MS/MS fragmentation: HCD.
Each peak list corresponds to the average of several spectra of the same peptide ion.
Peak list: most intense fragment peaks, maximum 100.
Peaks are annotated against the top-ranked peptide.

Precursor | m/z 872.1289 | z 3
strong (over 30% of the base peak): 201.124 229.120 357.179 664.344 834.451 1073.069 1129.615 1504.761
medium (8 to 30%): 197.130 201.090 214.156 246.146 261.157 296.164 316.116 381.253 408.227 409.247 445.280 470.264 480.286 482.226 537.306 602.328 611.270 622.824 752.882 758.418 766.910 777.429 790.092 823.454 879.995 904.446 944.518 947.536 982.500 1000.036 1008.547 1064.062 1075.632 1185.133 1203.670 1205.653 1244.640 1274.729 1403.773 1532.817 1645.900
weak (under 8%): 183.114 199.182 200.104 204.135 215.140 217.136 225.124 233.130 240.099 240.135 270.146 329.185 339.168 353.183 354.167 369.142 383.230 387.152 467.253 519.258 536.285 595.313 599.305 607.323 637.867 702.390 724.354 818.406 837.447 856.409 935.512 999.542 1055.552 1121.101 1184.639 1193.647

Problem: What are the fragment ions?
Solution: 204.135 (y(2)), 261.157 (y(3)), 408.227 (y(4)), 536.285 (y(5)), 607.323 (y(6)), 664.344 (y(7)), 777.429 (y(8)), 834.451 (y(9)), 947.536 (y(10)), 1075.632 (y(11)), 1274.729 (y(13)), 637.867 (y(13)(2+)), 1403.773 (y(14)), 702.390 (y(14)(2+)), 1532.817 (y(15)), 766.910 (y(15)(2+)), 1645.900 (y(16)), 823.454 (y(16)(2+)), 879.995 (y(17)(2+)), 944.518 (y(18)(2+)), 1008.547 (y(19)(2+)), 1073.069 (y(20)(2+)), 1129.615 (y(21)(2+)), 1193.647 (y(22)(2+)), 229.120 (b(2)), 357.179 (b(3)), 470.264 (b(4)), 599.305 (b(5)), 856.409 (b(7)), 519.258 (y(5)-17), 935.512 (y(18)-18(2+)), 999.542 (y(19)-18(2+)), 1000.036 (y(19)-17(2+)), 1064.062 (y(20)-18(2+)), 1121.101 (y(21)-17(2+)), 1184.639 (y(22)-18(2+)), 1185.133 (y(22)-17(2+)), 339.168 (b(3)-18), 201.124 (a(2)), 329.185 (a(3)), 200.104 (internal AQ), 201.090 (internal EA), 369.142 (internal EQE-18), 387.152 (internal EQE)

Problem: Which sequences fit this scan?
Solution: DIQLEQELLEEAQKLGLGAQFGGK
Confidence: 99%